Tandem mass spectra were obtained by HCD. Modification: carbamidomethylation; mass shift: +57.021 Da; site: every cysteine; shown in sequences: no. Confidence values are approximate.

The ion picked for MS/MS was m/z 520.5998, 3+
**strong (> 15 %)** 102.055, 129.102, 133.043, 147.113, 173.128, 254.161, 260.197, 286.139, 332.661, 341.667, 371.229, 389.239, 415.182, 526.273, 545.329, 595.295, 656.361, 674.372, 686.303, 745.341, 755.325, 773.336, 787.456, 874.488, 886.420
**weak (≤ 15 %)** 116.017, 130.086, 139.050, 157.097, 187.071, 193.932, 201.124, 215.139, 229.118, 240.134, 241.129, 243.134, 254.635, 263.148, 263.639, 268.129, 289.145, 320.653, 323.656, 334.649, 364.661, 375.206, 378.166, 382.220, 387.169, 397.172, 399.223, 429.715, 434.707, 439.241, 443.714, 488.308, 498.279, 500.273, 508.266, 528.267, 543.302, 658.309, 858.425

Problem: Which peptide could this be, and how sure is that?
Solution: RPQGSCSLEGVEIK
P(correct): 0.99

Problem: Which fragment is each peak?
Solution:
147.113  y1
260.197  y2
389.239  y3
488.308  y4
545.329  y5
674.372  y6
787.456  y7
874.488  y8
254.161  b2
382.220  b3
439.241  b4
526.273  b5
263.639  b5^2+
686.303  b6
773.336  b7
387.169  b7^2+
886.420  b8
443.714  b8^2+
129.102  y1-H2O
130.086  y1-NH3
371.229  y3-H2O
656.361  y6-H2O
508.266  b5-H2O
254.635  b5-H2O^2+
334.649  b6-H2O^2+
755.325  b7-H2O
378.166  b7-H2O^2+
434.707  b8-H2O^2+
498.279  a5
658.309  a6
745.341  a7
858.425  a8
157.097  internal GV
173.128  internal SL-CO
187.071  internal EG
201.124  internal SL
215.139  internal LE-CO
229.118  internal VE
243.134  internal LE
268.129  internal EGV-H2O
286.139  internal EGV
399.223  internal LEGV
415.182  internal EGVE
102.055  immonium E
133.043  immonium C(cam)

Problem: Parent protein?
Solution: Complement factor B (CFB, P00751), residues 32 to 45.

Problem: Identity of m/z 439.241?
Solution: The ion b4 accounts for m/z 439.241: the first 4 residues (RPQG), charge 1+.